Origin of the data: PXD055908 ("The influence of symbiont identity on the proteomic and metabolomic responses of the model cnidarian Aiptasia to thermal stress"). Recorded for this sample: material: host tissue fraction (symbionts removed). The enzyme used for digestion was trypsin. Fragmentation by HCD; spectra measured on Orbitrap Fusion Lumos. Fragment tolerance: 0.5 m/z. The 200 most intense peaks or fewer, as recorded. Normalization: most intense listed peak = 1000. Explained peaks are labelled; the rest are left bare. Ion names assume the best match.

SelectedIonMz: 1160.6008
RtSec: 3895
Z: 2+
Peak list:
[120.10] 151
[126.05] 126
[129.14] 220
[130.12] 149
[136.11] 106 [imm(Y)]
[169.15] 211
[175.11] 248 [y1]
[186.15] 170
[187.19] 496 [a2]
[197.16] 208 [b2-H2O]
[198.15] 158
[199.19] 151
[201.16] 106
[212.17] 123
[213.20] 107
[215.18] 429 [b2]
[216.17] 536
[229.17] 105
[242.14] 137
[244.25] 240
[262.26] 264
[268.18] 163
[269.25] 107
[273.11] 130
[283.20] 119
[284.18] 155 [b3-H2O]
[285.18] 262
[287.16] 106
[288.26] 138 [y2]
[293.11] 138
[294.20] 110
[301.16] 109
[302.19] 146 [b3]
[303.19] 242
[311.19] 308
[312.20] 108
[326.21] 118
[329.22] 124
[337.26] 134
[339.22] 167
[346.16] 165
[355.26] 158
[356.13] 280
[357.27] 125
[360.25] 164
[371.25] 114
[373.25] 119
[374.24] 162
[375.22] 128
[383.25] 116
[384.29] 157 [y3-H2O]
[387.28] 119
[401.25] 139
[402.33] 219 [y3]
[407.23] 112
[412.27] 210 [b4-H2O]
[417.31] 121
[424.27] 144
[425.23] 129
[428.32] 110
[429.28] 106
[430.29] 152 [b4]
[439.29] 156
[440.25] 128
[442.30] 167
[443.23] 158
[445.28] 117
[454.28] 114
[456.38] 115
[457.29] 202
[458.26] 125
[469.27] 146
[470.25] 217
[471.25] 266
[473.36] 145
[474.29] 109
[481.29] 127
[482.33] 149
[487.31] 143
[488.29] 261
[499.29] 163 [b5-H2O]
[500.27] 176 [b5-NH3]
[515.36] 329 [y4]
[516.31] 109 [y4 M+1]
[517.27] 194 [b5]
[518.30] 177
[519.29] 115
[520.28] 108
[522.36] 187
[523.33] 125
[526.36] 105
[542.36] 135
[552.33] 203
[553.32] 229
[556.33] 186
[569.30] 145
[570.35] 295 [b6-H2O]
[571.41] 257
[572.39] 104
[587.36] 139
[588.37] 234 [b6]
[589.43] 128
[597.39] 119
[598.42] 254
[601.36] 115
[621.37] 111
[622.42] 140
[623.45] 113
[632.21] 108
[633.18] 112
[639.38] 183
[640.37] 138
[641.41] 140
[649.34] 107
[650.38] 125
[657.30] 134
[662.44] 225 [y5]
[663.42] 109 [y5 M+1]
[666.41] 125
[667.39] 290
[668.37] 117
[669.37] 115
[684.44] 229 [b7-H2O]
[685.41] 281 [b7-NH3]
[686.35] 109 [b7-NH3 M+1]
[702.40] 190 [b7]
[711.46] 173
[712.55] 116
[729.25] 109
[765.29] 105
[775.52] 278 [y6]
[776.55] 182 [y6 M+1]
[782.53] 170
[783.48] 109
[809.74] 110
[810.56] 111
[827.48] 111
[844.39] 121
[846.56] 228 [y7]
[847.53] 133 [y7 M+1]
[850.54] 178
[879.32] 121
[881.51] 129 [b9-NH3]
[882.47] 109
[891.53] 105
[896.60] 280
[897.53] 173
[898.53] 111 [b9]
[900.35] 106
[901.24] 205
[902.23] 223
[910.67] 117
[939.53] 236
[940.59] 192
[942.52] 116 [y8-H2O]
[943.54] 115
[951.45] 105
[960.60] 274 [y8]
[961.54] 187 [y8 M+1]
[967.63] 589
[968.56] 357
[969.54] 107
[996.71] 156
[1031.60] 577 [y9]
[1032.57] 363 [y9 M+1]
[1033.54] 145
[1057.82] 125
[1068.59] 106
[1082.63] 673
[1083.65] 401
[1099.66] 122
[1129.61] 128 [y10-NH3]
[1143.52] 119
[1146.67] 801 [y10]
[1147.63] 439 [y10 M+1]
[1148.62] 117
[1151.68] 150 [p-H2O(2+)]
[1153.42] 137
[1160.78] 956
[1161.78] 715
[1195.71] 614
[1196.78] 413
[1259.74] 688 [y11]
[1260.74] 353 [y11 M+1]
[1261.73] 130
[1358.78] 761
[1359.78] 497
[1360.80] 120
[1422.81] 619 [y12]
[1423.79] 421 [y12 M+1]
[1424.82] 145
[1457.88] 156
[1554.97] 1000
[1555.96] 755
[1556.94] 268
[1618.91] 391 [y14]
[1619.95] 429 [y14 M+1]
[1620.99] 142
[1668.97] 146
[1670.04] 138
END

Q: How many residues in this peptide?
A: A total of 21 residues.

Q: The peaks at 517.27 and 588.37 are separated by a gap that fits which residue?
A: Between the peaks lies a gap of 71.10, matching alanine (A), for which the residue mass is 71.04.

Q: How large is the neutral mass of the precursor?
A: The m/z less the proton mass (1.00728), all multiplied by 2, is 2319.187 Da.

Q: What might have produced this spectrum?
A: TISQSANPVYLDANALM[+15.9949]LNLR
Confidence: 0.99

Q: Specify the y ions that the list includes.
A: y1, y2, y3, y4, y5, y6, y7, y8, y9, y10, y11, y12 and y14.

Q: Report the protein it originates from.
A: Prohibitin (A0A913XE71), residues 262 to 282.

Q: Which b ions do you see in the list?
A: b2, b3, b4, b5, b6, b7 and b9.